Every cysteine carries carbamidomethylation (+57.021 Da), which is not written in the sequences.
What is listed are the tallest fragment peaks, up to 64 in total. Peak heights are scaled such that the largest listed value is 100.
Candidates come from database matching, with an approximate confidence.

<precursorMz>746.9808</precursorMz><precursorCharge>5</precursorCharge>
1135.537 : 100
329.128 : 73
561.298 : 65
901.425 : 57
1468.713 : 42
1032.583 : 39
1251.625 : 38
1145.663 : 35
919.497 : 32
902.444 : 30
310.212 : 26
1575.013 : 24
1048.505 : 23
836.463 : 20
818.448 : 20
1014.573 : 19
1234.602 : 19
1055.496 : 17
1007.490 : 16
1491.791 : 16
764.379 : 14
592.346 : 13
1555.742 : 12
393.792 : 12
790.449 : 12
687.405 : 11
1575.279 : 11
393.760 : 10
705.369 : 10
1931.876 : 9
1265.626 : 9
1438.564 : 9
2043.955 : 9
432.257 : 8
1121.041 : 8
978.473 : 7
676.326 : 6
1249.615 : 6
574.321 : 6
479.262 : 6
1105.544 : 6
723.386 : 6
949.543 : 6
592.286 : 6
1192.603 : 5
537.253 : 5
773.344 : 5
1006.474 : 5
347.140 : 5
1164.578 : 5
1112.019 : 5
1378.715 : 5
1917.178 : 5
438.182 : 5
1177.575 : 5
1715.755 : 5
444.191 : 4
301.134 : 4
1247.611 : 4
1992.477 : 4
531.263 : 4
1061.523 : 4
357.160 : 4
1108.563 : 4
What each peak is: 310.212 internal-PVI; 329.128 b3-18; 347.140 b3; 357.160 internal-CPV; 432.257 y3; 444.191 b4; 561.298 y4; 676.326 y5; 901.425 y7; 1048.505 y8; 1112.019 y19-17^2; 1135.537 y9; 1164.578 b12; 1234.602 y10; 1247.611 b13-18; 1265.626 b13; 1378.715 b14; 1468.713 y12; 1491.791 b15; 1555.742 y13; 2043.955 y17
Leading candidate: VSCPVIGGHSGITILPVISQCSPHVSFPQDEREK
Chance of being right: 99%
Next best: nothing close
PTMs: only the fixed ones; Formula: C162H260N46O51S2; Precursor error: +1.9 ppm; Explained intensity: 49%; Backbone bonds with an ion: 16 of 33; From protein: Malate dehydrogenase (G4VBJ0); Residues: 193-226; Protein's organism: Schistosoma mansoni; Observed mass: 3729.868 Da

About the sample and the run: The origin of the sample is Schistosoma mansoni. Sample details: material: esophageal fragment; time: adult, 45 days after mouse infection. Proteins were digested with trypsin.